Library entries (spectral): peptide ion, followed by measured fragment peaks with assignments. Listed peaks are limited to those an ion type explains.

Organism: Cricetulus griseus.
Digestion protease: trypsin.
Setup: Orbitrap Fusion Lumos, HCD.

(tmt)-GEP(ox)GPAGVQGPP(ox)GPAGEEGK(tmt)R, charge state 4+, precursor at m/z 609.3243
(155.081,6) = int GP,(175.119,9) = y1,(186.087,6) = int QG,(226.119,6) = int GPA,(230.170,25) = tag ion
(268.129,5) = int P(ox)GP,(358.204,6) = y8+++,(359.725,4) = y4++,(388.240,7) = a2,(414.893,5) = y10+++
(416.234,32) = b2,(447.243,6) = y11+++,(529.283,4) = b3,(536.802,19) = y8++,(565.312,27) = y9++
(568.294,24) = b4-H2O,(586.304,65) = b4,(589.399,7) = y3,(613.325,5) = y10-NH3++,(621.836,95) = y10++
(661.358,5) = y11-H2O++,(661.853,7) = y11-NH3++,(670.363,51) = y11++,(690.365,5) = y12-NH3++,(698.874,56) = y12++
(718.442,4) = y4,(726.399,17) = a6,(753.897,4) = y13-H2O++,(754.393,57) = b6,(762.903,9) = y13++
(783.420,6) = a7,(811.416,100) = b7,(882.489,12) = a8,(887.480,4) = y6-NH3,(904.505,6) = y6
(910.485,16) = b8,(1038.544,7) = b9,(1072.597,8) = y8,(1095.565,5) = b10,(1129.618,11) = y9
(1225.640,5) = y10-NH3,(1242.665,30) = y10
Certainty: 90%

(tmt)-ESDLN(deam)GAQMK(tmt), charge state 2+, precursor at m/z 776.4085
(230.170,79) = tag ion,(331.218,16) = a1,(359.213,23) = b1,(376.276,29) = y1,(418.249,6) = a2
(446.245,7) = b2,(507.317,23) = y2,(543.262,4) = b3-H2O,(561.272,92) = b3,(618.349,3) = y3-NH3
(635.375,12) = y3,(646.359,3) = a4,(674.356,23) = b4,(706.412,10) = y4,(746.407,4) = y5-NH3
(763.433,93) = y5,(767.403,4) = precursor-H2O++,(771.371,6) = b5-H2O,(789.383,100) = b5,(818.413,4) = a6
(846.403,9) = b6,(861.434,5) = y6-NH3,(878.460,31) = y6,(889.447,5) = a7,(917.440,10) = b7
(991.545,22) = y7,(1017.505,4) = a8,(1045.500,14) = b8,(1106.572,3) = y8,(1176.540,8) = b9
(1193.602,11) = y9
Certainty: 99%

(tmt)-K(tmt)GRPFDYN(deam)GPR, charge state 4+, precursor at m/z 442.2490
(136.076,25) = imm Y,(158.093,7) = y1-NH3,(175.119,27) = y1,(230.170,49) = tag ion,(255.145,12) = y2-NH3
(272.172,7) = y2,(294.218,8) = b1++,(312.167,14) = y3-NH3,(322.729,7) = b2++,(329.194,100) = y3
(360.156,6) = int PFD,(387.238,43) = b6+++,(392.266,56) = b3-NH3++,(427.193,5) = y4-NH3,(444.220,11) = y4
(479.935,32) = b8+++,(498.942,13) = b9+++,(514.327,9) = b5-NH3++,(571.840,29) = b6-NH3++,(580.353,9) = b6++
(607.284,22) = y5,(719.398,4) = b8++,(722.310,11) = y6,(869.378,5) = y7,(966.431,11) = y8
Certainty: 99%